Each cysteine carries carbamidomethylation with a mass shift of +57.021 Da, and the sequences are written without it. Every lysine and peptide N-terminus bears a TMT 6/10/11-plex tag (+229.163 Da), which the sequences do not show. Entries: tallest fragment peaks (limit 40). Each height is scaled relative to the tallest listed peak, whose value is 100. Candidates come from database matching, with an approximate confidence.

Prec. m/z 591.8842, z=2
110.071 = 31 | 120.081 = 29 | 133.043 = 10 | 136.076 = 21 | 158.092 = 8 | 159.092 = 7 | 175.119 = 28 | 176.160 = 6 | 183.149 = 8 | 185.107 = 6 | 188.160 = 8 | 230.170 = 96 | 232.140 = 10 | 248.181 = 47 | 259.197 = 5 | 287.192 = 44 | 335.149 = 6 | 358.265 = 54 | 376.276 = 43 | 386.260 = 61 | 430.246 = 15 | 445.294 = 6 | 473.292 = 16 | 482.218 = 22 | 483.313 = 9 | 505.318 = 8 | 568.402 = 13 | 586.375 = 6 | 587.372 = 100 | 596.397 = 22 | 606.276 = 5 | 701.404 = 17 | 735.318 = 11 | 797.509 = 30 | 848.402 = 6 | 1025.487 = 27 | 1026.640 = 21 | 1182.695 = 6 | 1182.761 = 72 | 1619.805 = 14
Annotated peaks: 376.276 [y1], 587.372 [y3], 797.509 [y5], 287.192 [b1], 386.260 [b2], 483.313 [b3], 596.397 [b4], 473.292 [y2-NH3], 259.197 [a1], 358.265 [a2], 568.402 [a4], 1182.761 [p], 230.170 [tag ion]
Hits: {"GVPIPNK": 0.95}
Precursor error: +0.0 ppm | Share of listed intensity explained: 59% | Cleavages seen: 5 of 6 | Order not fixed by the main ion series: P5-N6

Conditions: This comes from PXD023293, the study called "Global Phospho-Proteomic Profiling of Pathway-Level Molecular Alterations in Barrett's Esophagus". The analysed material came from Homo sapiens. Sample conditions: material: esophageal biopsy; multiplexed: Barrett's esophagus, paired adjacent normal and non-Barrett's control biopsies. Proteins were proteolysed with trypsin. For these measurements the instrument was Q Exactive HF-X. Fragment m/z values are singly charged equivalents where a charge could be assigned, and as recorded otherwise.